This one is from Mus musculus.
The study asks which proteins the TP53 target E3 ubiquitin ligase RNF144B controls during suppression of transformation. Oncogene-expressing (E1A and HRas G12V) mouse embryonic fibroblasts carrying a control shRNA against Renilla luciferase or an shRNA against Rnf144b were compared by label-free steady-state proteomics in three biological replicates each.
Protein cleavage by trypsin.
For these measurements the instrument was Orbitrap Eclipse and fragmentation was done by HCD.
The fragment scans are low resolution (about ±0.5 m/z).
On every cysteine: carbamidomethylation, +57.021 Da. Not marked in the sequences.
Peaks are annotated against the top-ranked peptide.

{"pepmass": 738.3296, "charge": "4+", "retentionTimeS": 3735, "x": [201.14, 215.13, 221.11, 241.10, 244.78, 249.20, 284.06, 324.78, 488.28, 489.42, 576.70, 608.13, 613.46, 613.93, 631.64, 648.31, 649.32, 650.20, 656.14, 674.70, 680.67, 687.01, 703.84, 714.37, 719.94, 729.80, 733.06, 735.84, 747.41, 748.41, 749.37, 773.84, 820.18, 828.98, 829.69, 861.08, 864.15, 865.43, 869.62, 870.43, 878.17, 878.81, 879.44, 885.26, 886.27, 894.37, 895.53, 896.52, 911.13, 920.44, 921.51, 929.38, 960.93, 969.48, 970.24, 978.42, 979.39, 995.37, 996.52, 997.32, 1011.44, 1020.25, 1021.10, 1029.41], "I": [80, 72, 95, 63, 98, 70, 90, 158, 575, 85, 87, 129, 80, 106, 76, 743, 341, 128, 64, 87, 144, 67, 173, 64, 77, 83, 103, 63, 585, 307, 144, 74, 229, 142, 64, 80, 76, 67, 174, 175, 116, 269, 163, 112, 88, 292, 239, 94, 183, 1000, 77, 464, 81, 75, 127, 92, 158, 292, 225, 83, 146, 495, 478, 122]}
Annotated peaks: 488.28 -> y4, 244.78 -> y4^2, 648.31 -> y5, 324.78 -> y5^2, 747.41 -> y6, 894.37 -> y7, 995.37 -> y8, 828.98 -> b15^2, 929.38 -> b17^2, 241.10 -> b2-18, 735.84 -> b13-18^2, 869.62 -> b16-18^2, 969.48 -> b18-18^2, 1020.25 -> b19-18^2, 978.42 -> b18^2 or y8-17, 489.42 -> y4 iso1, 649.32 -> y5 iso1, 748.41 -> y6 iso1, 996.52 -> y8 iso1
Top hit: EEGEKPDFCN[Deamidated]GHSPAVTVTFVCPSER
Assignment confidence: 0.55
Measured neutral mass: 2949.289 Da